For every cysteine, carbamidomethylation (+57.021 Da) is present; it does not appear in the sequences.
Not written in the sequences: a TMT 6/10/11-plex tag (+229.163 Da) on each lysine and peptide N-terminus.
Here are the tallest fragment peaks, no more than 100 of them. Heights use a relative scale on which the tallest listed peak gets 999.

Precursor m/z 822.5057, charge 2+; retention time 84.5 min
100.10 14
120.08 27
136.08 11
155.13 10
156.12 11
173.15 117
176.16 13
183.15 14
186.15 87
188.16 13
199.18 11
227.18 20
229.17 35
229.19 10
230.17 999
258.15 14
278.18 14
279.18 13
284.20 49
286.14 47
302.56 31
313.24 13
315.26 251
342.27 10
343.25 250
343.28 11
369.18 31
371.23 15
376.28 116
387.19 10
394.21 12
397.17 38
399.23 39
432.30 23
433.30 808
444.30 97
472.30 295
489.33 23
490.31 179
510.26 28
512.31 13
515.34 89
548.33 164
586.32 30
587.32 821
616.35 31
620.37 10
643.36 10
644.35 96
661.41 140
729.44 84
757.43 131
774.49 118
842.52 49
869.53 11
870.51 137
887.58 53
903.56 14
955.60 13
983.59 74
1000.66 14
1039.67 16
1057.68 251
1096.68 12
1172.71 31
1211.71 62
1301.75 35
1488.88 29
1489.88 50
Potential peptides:
- LEDVALVVEAK: 0.99
Molecular formula: C69[13C]8H132N14[15N]2O22; Precursor mass error: +3.5 ppm; Matched intensity: 60%; Bonds covered: 6 of 10; Protein: Xaa-Pro aminopeptidase 2 (Xpnpep2, B1AVD1); Protein's organism: Mus musculus; Observed mass: 1642.997 Da; Stretches of unproven order: V4-A5, V7-A10
Peak identities:
230.17,whole tag
284.20,internal-VAL
286.14,internal-DVA
315.26,a_1
343.25,b_1
376.28,y_1
399.23,internal-DVAL
444.30,a_2
472.30,b_2
587.32,b_3
729.44,a_5
757.43,b_5
774.49,y_5
842.52,a_6
870.51,b_6
887.58,y_6
1039.67,y_8-H2O
1057.68,y_8
1172.71,y_9
1301.75,y_10

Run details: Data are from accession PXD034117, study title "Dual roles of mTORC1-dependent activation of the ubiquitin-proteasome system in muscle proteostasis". Species sampled: Mus musculus. Sample details: material: skeletal muscle. Protein cleavage by trypsin. Run on Q Exactive HF.